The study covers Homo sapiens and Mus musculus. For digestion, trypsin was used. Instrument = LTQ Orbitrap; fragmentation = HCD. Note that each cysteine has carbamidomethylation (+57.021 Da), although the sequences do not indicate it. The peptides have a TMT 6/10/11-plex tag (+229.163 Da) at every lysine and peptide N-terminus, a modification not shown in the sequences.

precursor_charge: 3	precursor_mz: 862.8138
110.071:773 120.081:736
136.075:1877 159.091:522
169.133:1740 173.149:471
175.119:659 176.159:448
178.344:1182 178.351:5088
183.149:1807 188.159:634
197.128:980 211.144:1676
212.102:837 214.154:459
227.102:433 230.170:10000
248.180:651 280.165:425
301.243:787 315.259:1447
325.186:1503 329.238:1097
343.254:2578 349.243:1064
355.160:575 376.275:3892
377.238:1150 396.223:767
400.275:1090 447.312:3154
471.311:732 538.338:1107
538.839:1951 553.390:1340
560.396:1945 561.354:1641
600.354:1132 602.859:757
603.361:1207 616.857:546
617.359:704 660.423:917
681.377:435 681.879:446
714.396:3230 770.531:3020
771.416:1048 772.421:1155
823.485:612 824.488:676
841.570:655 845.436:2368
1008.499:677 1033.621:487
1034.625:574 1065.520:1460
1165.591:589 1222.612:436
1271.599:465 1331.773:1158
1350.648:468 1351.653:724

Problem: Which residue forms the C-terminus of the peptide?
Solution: Lysine, K.

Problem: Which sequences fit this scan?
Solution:
  VAAENMYGVGEPVQAAPIIAK - 0.99

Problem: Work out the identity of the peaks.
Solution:
| m/z | ion |
|---|---|
| 376.275 | y1 |
| 447.312 | y2 |
| 560.396 | y3 |
| 770.531 | y5 |
| 841.570 | y6 |
| 329.238 | b1 |
| 400.275 | b2 |
| 471.311 | b3 |
| 600.354 | b4 |
| 714.396 | b5 |
| 845.436 | b6 |
| 1008.499 | b7 |
| 1065.520 | b8 |
| 1350.648 | b11 |
| 301.243 | a1 |
| 325.186 | internal PVQ |
| 396.223 | internal PVQA |
| 136.075 | immonium Y |
| 230.170 | whole tag |
| 1351.653 | b11 13C |

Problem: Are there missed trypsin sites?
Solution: No missed cleavages.

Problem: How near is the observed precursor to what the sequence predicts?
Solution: We calculate m/z 862.8170, so the error is -3.8 ppm.